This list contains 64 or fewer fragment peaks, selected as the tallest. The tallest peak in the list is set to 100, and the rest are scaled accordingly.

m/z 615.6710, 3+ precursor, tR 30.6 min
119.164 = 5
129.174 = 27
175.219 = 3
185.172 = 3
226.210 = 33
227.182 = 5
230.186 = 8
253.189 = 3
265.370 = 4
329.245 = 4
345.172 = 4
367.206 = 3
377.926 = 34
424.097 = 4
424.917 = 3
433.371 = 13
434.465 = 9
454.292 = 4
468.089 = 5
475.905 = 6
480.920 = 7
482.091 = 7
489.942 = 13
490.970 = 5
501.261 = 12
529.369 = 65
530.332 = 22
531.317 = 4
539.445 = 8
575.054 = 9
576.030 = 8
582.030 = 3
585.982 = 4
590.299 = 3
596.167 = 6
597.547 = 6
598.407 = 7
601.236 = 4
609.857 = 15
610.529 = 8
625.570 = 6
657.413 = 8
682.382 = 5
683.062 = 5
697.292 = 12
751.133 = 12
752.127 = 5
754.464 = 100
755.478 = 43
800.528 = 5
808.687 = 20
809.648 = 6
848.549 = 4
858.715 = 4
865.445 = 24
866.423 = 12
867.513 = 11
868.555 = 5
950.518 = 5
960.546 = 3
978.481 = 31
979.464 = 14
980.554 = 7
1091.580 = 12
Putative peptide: TQDHNTPALLPKPSLGR [fairly high, 90%]
Elemental formula: C80H133N25O25; Error: +0.4 ppm; Bonds covered: 4 of 16; Precursor neutral mass: 1843.991 Da; Order not fixed by the main ion series: T1-T6, P7-L9, K12-R17
Fragment assignments: 657.413 y6, 754.464 y7, 697.292 b6, 978.481 b9

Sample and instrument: Experimental condition: run type: standard. The method of fragmentation was HCD. These are synthetic peptides, not a digest.